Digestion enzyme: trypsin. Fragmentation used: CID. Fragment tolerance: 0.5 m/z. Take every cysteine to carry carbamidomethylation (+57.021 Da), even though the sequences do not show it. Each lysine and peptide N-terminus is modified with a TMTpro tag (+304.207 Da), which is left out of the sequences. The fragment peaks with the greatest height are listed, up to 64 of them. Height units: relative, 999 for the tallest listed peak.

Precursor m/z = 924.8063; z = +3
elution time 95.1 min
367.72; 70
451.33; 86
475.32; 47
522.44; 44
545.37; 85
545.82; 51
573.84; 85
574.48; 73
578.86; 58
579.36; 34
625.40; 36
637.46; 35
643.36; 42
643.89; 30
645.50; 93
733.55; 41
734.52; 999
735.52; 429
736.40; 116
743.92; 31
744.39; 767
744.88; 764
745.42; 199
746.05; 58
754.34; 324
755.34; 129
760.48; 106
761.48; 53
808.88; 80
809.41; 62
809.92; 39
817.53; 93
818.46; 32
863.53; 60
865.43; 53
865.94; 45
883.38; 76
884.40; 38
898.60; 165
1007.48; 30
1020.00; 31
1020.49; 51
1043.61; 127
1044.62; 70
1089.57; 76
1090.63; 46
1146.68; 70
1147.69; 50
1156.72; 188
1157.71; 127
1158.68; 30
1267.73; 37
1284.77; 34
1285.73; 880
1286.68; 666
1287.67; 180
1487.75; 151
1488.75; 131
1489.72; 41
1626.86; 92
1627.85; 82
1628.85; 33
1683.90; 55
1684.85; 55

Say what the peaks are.
451.33 (y1) | 637.46 (y3) | 734.52 (y4) | 367.72 (y4²⁺) | 863.53 (y5) | 1089.57 (y7) | 545.37 (y7²⁺) | 1146.68 (y8) | 573.84 (y8²⁺) | 1487.75 (y11) | 744.39 (y11²⁺) | 808.88 (y12²⁺) | 865.43 (y13²⁺) | 1007.48 (y16²⁺) | 475.32 (b2) | 645.50 (b4) | 760.48 (b5) | 817.53 (b6) | 1043.61 (b8) | 1156.72 (b9) | 1285.73 (b10) | 643.36 (b10²⁺) | 1626.86 (b13) | 1683.90 (b14) | 1020.00 (b17²⁺) | 1267.73 (b10-H2O) | 735.52 (y4 iso1) | 761.48 (b5 iso1) | 818.46 (b6 iso1) | 1044.62 (b8 iso1) | 1090.63 (y7 iso1) | 1147.69 (y8 iso1) | 1157.71 (b9 iso1) | 1286.68 (b10 iso1) | 1488.75 (y11 iso1) | 1627.85 (b13 iso1) | 1684.85 (b14 iso1)

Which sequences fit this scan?
GIGLDGPELEPDEGPEEPGEK (prob. 0.99)

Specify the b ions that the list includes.
b2, b4, b5, b6, b8, b9, b10, b13, b14 and b17.